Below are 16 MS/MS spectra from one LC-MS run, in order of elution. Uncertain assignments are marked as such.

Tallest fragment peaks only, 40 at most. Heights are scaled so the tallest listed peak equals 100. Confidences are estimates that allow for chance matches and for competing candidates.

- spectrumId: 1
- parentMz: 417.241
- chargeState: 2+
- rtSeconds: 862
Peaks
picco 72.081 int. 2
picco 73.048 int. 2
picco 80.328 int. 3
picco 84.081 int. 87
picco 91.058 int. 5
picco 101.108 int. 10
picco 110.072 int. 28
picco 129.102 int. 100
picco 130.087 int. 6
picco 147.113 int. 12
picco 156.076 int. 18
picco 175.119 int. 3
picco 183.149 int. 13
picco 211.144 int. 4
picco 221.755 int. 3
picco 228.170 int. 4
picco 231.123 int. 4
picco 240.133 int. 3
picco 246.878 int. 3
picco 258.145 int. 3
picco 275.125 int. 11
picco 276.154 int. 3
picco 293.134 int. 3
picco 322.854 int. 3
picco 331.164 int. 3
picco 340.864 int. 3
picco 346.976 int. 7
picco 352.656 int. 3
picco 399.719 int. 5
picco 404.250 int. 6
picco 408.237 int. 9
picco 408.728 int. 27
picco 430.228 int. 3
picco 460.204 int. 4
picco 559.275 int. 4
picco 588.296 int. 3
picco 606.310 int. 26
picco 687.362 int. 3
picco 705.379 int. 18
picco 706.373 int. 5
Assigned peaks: 147.113 y1, 276.154 y2, 404.250 y3, 606.310 y5, 705.379 y6, 228.170 b2, 430.228 b4, 687.362 b6, 129.102 y1-H2O, 130.087 y1-NH3, 258.145 y2-H2O, 588.296 y5-H2O, 211.144 b2-NH3, 101.108 a1, 408.237 precursor-H2O++, 408.728 precursor-NH3++, 460.204 int. SDKE, 72.081 immonium V, 84.081 immonium K-NH3
Shortlist:
* KVSDKEK: 99%
Modifications: none; Elemental formula: C35H64N10O13; Calculated mass: 832.4654 Da; Explained intensity: 72%

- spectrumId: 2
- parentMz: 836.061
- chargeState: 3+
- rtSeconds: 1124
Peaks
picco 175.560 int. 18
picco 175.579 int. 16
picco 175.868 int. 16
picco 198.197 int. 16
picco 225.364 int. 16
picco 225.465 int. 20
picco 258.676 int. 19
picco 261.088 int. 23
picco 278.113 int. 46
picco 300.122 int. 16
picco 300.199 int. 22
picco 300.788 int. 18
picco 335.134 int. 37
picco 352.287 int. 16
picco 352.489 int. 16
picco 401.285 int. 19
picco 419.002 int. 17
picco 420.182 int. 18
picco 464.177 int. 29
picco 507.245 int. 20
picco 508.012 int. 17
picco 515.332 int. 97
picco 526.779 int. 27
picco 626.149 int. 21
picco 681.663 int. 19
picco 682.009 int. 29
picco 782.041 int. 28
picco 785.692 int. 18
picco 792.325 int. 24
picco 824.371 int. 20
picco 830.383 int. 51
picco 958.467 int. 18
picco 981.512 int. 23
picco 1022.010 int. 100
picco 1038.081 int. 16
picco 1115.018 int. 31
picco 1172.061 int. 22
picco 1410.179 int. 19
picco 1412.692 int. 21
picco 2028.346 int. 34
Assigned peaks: 981.512 y8, 526.779 y9++, 1022.010 y17++, 1115.018 y19++, 1172.061 y20++, 278.113 b2, 335.134 b3, 464.177 b4, 261.088 b2-NH3, 830.383 precursor-NH3+++
Shortlist:
* YNGEPEHIERNDAPHKNTQEK: 90%
Modifications: none; Elemental formula: C105H160N34O38; Calculated mass: 2505.1633 Da; Explained intensity: 37%; Organism: Homo sapiens

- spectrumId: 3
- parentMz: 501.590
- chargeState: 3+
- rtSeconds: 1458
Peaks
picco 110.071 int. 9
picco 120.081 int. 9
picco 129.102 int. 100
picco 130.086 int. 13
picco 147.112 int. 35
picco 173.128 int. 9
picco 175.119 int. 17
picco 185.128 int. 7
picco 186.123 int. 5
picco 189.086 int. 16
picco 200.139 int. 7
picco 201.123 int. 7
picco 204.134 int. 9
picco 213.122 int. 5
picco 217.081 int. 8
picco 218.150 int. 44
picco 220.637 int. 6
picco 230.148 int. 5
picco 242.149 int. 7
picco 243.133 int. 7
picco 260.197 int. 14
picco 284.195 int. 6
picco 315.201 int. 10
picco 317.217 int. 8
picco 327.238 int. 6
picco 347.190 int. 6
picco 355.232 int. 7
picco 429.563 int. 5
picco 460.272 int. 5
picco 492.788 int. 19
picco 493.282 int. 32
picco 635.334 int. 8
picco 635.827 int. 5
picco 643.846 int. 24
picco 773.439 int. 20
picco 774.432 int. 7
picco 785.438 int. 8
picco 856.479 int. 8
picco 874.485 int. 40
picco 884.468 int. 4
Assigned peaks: 175.119 y1, 643.846 y10++, 429.563 y10+++, 217.081 b2, 635.334 y10-NH3++, 189.086 a2
Shortlist:
* SEGELLERERER: 60%
Probable co-eluting peptide: KTEALLEAK, charge 2, m/z 501.80; its peaks: 147.112 y1, 218.150 y2, 230.148 b2, 347.190 y3, 773.439 y7, 785.438 b7, 856.479 b8, 874.485 y8

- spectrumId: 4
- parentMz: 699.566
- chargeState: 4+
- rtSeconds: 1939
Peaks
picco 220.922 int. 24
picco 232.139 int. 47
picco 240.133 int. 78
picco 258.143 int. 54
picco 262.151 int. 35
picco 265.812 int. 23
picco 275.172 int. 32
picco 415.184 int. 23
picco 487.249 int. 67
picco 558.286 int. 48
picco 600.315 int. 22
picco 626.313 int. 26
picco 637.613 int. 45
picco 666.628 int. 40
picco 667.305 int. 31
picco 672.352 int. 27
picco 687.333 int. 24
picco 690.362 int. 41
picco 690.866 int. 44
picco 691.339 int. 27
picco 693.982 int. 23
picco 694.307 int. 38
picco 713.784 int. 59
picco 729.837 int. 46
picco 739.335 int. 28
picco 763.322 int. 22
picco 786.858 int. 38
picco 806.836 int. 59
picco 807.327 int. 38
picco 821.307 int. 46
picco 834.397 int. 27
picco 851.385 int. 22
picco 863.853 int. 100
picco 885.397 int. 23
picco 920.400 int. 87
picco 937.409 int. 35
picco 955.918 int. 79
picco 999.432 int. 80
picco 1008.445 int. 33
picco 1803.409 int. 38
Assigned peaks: 275.172 y2, 487.249 y4, 558.286 y5, 687.333 y6, 834.397 y7, 937.409 y8, 1008.445 y9, 729.837 b13++, 786.858 b14++, 258.143 y2-NH3, 885.397 b16-H2O++
Shortlist:
* SVEDVRPHHTDANNQSACFEAPDQK: 90%
Modifications: none; Elemental formula: C115H175N37O43S; Calculated mass: 2794.2365 Da; Explained intensity: 25%; Organism: Homo sapiens

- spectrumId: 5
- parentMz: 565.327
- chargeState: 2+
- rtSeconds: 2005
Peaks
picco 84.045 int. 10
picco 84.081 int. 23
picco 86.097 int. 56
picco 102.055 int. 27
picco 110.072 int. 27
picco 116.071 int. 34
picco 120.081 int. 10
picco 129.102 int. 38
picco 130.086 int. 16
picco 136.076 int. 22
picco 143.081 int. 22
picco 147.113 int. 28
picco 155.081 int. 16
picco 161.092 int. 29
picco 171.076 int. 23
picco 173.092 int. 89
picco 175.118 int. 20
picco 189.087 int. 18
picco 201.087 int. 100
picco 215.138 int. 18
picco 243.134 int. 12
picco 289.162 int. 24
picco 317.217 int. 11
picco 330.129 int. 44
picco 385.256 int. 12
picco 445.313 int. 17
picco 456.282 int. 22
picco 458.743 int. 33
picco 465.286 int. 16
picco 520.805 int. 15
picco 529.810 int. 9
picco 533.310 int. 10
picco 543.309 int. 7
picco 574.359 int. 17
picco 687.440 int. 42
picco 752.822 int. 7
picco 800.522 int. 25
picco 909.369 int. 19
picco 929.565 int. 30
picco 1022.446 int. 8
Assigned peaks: 147.113 y1, 317.217 y3, 445.313 y4, 574.359 y5, 687.440 y6, 800.522 y7, 929.565 y8, 465.286 y8++, 529.810 y9++, 201.087 b2, 330.129 b3, 129.102 y1-H2O, 130.086 y1-NH3, 456.282 y8-H2O++, 520.805 y9-H2O++, 173.092 a2, 215.138 int. EI-CO, 243.134 int. EI, 84.045 immonium E-H2O, 84.081 immonium K-NH3, 86.097 immonium L/I, 102.055 immonium E
Shortlist:
* AEEILEKGLK: 99%
Modifications: none; Elemental formula: C50H88N12O17; Calculated mass: 1128.6390 Da; Explained intensity: 66%; Organism: Homo sapiens

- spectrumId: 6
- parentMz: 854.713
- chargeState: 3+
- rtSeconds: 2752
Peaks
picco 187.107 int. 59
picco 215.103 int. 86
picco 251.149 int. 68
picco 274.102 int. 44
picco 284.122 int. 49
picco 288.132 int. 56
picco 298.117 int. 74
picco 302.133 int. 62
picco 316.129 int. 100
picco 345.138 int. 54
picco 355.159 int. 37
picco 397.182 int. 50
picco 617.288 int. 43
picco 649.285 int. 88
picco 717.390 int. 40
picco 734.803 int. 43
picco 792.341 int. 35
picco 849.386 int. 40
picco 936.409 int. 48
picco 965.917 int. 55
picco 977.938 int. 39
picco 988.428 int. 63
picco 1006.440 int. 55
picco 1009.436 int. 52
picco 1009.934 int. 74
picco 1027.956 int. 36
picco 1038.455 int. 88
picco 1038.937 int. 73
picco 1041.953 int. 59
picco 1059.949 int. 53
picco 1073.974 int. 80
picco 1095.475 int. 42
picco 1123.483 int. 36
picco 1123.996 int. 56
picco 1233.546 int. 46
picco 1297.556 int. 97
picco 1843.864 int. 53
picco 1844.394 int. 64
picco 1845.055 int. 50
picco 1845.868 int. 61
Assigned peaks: 988.428 y8, 1297.556 y11, 649.285 y11++, 965.917 y17++, 1009.436 y18++, 1059.949 y19++, 1095.475 y20++, 215.103 b2, 302.133 b3, 617.288 y11-CH4SO++, 1027.956 y19-CH4SO++, 284.122 b3-H2O, 355.159 b4-H2O, 187.107 a2, 274.102 int. DSA, 345.138 int. DSAA, 1009.934 y18++ iso1
Shortlist:
* VDSAATSGYEIGNPPDYRGQSCM[+15.9949]K: 90%
Modifications: oxidation on M23; Elemental formula: C106H164N30O40S2; Calculated mass: 2561.1163 Da; Explained intensity: 43%; Organism: Homo sapiens

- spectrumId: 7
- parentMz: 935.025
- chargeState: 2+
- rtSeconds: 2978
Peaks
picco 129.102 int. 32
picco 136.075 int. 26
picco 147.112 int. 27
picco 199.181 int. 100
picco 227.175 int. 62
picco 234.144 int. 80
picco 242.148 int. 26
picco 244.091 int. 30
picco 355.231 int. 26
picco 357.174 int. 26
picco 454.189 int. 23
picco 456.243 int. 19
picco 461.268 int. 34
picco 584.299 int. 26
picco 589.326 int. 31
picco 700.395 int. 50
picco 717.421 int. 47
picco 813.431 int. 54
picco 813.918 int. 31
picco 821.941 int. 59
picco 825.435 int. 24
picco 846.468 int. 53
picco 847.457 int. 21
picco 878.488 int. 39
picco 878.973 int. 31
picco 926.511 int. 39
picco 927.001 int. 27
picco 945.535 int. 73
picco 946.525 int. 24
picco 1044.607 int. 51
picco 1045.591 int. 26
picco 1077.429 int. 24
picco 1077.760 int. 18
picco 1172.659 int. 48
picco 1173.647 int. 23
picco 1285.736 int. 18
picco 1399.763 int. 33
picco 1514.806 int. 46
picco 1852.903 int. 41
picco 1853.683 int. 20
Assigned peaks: 147.112 y1, 234.144 y2, 461.268 y4, 589.326 y5, 717.421 y6, 846.468 y7, 945.535 y8, 1044.607 y9, 1172.659 y10, 1285.736 y11, 1399.763 y13, 700.395 y13++, 1514.806 y14, 821.941 y15++, 878.488 y16++, 227.175 b2, 355.231 b3, 584.299 b6, 825.435 b8, 129.102 y1-H2O, 813.431 y15-NH3++, 199.181 a2, 926.511 precursor-NH3++, 242.148 int. LQ, 244.091 int. QD, 357.174 int. LQD, 456.243 int. QVVE
Shortlist:
* ILQDGGLQVVEKQNLSK: 99%
Modifications: none; Elemental formula: C81H141N23O27; Calculated mass: 1868.0367 Da; Explained intensity: 77%; Organism: Homo sapiens

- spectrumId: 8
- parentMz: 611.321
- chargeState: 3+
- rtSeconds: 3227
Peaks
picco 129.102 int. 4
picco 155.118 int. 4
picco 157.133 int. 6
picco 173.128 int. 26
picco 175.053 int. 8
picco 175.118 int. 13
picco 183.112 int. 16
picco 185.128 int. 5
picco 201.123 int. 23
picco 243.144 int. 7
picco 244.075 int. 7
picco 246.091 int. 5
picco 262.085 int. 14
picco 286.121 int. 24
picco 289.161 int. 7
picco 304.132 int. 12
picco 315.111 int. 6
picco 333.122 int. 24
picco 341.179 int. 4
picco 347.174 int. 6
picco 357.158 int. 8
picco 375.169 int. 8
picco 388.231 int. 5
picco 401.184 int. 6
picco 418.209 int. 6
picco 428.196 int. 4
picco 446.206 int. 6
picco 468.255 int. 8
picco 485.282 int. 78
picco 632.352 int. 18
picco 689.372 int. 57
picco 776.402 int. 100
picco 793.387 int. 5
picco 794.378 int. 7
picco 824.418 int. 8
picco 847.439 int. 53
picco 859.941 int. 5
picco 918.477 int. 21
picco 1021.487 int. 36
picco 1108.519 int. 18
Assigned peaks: 175.118 y1, 824.418 y14++, 859.941 y15++, 185.128 b2, 157.133 a2
Shortlist:
* LAIYRAETEEGPDVLR: 60%

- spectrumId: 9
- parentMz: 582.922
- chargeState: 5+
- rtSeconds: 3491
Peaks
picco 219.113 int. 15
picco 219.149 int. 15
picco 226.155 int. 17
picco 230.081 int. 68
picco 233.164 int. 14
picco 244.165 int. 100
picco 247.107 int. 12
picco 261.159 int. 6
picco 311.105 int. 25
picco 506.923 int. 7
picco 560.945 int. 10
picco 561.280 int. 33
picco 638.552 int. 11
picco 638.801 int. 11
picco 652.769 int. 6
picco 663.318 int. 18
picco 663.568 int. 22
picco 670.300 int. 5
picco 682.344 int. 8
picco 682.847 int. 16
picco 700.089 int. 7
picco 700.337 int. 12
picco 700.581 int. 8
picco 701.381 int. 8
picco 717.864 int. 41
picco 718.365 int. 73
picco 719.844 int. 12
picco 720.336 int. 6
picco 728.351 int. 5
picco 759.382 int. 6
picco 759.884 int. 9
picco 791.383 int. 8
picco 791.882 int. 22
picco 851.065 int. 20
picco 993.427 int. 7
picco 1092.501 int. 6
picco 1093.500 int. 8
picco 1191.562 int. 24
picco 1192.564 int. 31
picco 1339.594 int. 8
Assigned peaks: 701.381 y6, 226.155 b2
Shortlist:
* KPLPDHVSIVEPKDEILPTTPISEQK: 60%

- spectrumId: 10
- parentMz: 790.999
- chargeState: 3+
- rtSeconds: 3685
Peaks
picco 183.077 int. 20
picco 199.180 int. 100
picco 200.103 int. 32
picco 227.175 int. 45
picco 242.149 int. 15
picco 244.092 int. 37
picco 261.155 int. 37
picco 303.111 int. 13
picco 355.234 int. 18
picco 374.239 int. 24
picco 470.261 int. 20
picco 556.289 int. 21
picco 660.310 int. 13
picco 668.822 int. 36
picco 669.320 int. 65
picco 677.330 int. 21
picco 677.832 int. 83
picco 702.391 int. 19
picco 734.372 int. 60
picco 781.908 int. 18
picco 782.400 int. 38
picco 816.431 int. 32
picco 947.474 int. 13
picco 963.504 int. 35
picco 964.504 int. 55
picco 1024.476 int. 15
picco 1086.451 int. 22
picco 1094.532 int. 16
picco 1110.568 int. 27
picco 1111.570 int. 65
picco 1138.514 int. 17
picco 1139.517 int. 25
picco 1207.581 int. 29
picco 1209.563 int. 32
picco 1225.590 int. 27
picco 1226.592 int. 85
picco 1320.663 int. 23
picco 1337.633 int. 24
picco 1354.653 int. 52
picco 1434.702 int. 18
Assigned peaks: 1086.451 y17++, 200.103 b2, 303.111 b3, 183.077 b2-NH3
Shortlist:
* AQCYMDTEQYEEAVRDYEK: 60%
Probable co-eluting peptide: LLQDFFNGRDLNK, charge 2, m/z 790.41; its peaks: 227.175 b2, 261.155 y2, 355.234 b3, 374.239 y3, 470.261 b4, 702.391 y6, 816.431 y7, 963.504 y8, 1110.568 y9, 1225.590 y10

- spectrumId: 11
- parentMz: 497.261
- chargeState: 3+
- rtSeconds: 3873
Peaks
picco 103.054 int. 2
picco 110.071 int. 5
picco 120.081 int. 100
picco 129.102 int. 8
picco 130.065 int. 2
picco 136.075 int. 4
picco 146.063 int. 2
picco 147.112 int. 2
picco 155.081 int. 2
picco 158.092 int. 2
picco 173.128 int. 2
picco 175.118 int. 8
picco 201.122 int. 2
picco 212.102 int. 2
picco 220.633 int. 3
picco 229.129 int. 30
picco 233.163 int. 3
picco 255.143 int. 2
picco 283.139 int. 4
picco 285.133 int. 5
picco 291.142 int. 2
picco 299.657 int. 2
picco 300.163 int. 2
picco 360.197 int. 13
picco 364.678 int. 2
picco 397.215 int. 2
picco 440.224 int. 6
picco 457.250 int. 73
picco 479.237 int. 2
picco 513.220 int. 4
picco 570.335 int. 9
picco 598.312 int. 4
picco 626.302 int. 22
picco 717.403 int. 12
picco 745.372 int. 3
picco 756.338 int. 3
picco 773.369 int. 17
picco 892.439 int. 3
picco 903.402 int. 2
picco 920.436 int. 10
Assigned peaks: 175.118 y1, 360.197 y4, 457.250 y5, 229.129 y5++, 570.335 y6, 717.403 y7, 285.133 b2, 513.220 b5, 626.302 b6, 773.369 b7, 920.436 b8, 158.092 y1-NH3, 440.224 y5-NH3, 756.338 b7-NH3, 903.402 b8-NH3, 745.372 a7, 892.439 a8, 155.081 int. PG, 212.102 int. PGG, 283.139 int. PGGA, 110.071 immonium H, 120.081 immonium F
Shortlist:
* FHGGNLFFLPGGAR: 99%
Modifications: none; Elemental formula: C71H100N20O16; Calculated mass: 1488.7626 Da; Explained intensity: 87%; Organism: Homo sapiens

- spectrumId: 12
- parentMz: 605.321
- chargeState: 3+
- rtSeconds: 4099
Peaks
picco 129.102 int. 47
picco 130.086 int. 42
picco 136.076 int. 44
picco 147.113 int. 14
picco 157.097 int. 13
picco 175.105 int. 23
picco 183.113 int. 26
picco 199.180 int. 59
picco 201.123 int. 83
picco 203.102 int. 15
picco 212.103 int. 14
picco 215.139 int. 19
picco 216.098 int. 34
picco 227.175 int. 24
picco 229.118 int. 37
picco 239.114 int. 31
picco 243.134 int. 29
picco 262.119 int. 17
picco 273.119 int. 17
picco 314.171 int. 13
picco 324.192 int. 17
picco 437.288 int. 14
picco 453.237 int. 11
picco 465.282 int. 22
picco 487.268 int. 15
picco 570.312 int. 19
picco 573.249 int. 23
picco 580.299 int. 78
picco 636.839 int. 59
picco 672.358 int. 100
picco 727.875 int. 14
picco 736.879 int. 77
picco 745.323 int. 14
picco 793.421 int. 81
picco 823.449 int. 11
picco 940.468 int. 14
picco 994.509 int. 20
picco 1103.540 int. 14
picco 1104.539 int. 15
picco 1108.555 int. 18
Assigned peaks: 487.268 y8++, 580.299 y10++, 636.839 y11++, 672.358 y12++, 736.879 y13++, 793.421 y14++, 229.118 b2, 727.875 y13-H2O++, 324.192 b3-H2O, 453.237 b4-H2O, 201.123 a2, 215.139 int. LE-CO, 243.134 int. LE, 314.171 int. LEA
Shortlist:
* EVLEALGEVMVSRPRE: 90%
Modifications: none; Elemental formula: C77H132N22O26S; Calculated mass: 1812.9404 Da; Explained intensity: 51%; Organism: Homo sapiens

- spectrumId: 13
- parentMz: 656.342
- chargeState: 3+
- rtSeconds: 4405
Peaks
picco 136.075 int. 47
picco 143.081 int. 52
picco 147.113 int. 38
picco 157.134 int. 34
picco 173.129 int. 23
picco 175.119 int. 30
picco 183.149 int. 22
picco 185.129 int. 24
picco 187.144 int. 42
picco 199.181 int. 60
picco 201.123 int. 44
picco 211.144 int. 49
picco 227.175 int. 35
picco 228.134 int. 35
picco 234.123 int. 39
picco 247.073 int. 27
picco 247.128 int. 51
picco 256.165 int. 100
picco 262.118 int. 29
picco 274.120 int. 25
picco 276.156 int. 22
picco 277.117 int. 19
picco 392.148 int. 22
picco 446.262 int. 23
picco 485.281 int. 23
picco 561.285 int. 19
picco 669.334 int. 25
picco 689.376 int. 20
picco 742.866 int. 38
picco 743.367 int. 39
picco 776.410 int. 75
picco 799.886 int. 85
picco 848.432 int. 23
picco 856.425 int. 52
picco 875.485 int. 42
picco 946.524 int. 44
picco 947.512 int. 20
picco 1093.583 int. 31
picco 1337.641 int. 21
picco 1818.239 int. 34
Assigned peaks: 147.113 y1, 276.156 y2, 446.262 y4, 561.285 y5, 689.376 y6, 776.410 y7, 875.485 y8, 946.524 y9, 1093.583 y10, 1337.641 y12, 669.334 y12++, 742.866 y13++, 799.886 y14++, 856.425 y15++, 143.081 b2, 256.165 b3, 157.134 int. AL-CO, 185.129 int. AL, 199.181 int. LL-CO, 227.175 int. LL, 228.134 int. LN, 234.123 int. NF-CO, 262.118 int. NF, 277.117 int. EF, 743.367 y13++ iso1
Shortlist:
* AALLNFDEFAVSKDGIEK: 99%
Modifications: none; Elemental formula: C89H139N21O29; Calculated mass: 1966.0048 Da; Explained intensity: 67%; Organism: Homo sapiens

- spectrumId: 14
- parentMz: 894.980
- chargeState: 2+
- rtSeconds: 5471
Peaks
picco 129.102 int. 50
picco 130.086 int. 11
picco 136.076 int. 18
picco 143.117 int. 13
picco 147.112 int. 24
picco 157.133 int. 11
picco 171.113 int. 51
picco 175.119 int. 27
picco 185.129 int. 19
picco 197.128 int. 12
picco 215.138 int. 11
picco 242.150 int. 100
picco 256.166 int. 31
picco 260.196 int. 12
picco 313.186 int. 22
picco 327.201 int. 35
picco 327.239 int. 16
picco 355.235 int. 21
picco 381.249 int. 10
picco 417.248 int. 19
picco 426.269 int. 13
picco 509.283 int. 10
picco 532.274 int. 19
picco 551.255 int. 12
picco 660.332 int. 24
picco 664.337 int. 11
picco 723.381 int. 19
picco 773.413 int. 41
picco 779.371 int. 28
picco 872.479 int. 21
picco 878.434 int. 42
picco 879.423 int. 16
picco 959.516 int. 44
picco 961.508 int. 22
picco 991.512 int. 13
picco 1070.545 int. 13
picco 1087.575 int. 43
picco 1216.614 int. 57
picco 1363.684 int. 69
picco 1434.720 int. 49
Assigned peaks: 175.119 y1, 417.248 y3, 532.274 y4, 660.332 y5, 773.413 y6, 872.479 y7, 959.516 y8, 1087.575 y9, 1216.614 y10, 1363.684 y11, 1434.720 y12, 171.113 b2, 242.150 b3, 355.235 b4, 426.269 b5, 1070.545 y9-NH3, 143.117 a2, 327.239 a4, 157.133 int. AL-CO, 185.129 int. AL, 256.166 int. AAL, 327.201 int. AALA
Shortlist:
* VAALAFEQSVLQDLER: 99%
Modifications: none; Elemental formula: C79H129N21O26; Calculated mass: 1787.9418 Da; Explained intensity: 68%; Organism: Homo sapiens
Probable co-eluting peptide: LGEHNIDVLEGNEQFINAAKIITHPNFNGNTLDNDIMLIK, charge 5, m/z 895.86; its peaks: 147.112 y1, 260.196 y2, 551.255 b5, 664.337 b6, 779.371 b7, 878.434 b8, 961.508 y8

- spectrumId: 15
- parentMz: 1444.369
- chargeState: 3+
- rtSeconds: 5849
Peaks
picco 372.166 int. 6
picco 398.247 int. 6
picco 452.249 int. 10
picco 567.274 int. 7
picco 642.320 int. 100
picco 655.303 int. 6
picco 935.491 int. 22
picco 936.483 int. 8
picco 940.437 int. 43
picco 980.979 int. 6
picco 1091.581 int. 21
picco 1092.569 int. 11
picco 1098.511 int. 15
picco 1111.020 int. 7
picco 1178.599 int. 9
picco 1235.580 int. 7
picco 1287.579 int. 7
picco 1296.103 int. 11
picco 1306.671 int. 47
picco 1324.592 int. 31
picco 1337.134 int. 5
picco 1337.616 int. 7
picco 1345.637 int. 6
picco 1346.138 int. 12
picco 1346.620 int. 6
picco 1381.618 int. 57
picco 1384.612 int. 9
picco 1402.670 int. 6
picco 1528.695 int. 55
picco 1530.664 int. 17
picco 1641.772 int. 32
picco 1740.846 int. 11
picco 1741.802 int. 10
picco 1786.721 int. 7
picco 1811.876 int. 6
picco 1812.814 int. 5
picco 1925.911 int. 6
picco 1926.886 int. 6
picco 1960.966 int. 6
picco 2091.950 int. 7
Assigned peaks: 452.249 y4, 567.274 y5, 940.437 y8, 1098.511 y10, 1324.592 y12, 1381.618 y13, 1528.695 y14, 1641.772 y15, 1740.846 y16, 1811.876 y17, 1925.911 y18, 398.247 b3, 642.320 b5, 935.491 b8, 1091.581 b10, 1178.599 b11, 1306.671 b13, 1960.966 b19, 980.979 b19++, 1296.103 b24++, 1345.637 b25++, 1337.134 b25-NH3++, 372.166 int. WNA, 655.303 int. PSENNI, 1346.138 b25++ iso1
Shortlist:
* RLQEDPPVGVSGAPSENNIMQWNAVIFGPEGTPFEDGTFK: 90%
Modifications: none; Elemental formula: C193H288N50O62S; Calculated mass: 4330.0641 Da; Explained intensity: 82%; Organism: Homo sapiens

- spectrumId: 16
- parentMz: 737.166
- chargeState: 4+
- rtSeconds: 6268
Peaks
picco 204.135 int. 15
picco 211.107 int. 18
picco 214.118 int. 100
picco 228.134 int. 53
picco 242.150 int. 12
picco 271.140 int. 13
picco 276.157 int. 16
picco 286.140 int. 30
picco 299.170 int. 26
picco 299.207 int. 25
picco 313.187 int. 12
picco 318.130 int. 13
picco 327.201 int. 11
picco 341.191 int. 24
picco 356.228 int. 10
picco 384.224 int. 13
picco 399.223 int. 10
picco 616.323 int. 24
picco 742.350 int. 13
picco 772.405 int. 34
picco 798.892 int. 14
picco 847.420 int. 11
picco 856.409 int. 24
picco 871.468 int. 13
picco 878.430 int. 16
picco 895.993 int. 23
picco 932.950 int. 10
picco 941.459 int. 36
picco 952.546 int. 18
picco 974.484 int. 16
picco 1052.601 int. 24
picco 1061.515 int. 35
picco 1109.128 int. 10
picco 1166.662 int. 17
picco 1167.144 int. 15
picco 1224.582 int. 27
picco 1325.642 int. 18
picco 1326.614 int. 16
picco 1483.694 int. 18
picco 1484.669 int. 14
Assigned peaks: 276.157 y2, 895.993 y16++, 952.546 y17++, 1052.601 y19++, 1109.128 y20++, 1166.662 y21++, 228.134 b2, 299.170 b3, 211.107 b2-NH3, 313.187 int. QAL, 318.130 int. TTD
Shortlist:
* VQALTTDISLIFAALKDSKVVEIVDEK: 90%
Modifications: none; Elemental formula: C133H225N31O43; Calculated mass: 2944.6373 Da; Explained intensity: 27%; Organism: Homo sapiens

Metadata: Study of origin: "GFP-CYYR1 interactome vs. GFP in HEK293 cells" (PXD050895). The sample comes from Homo sapiens. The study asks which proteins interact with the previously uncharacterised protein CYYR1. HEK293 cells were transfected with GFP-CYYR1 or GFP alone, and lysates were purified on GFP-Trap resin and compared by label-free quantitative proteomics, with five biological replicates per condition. Sample details: strain: HEK293; material: cell lysate; extract: GFP-Trap affinity pull-down. Protein cleavage by trypsin. For these measurements the instrument was Q Exactive HF-X and fragmentation was done by HCD.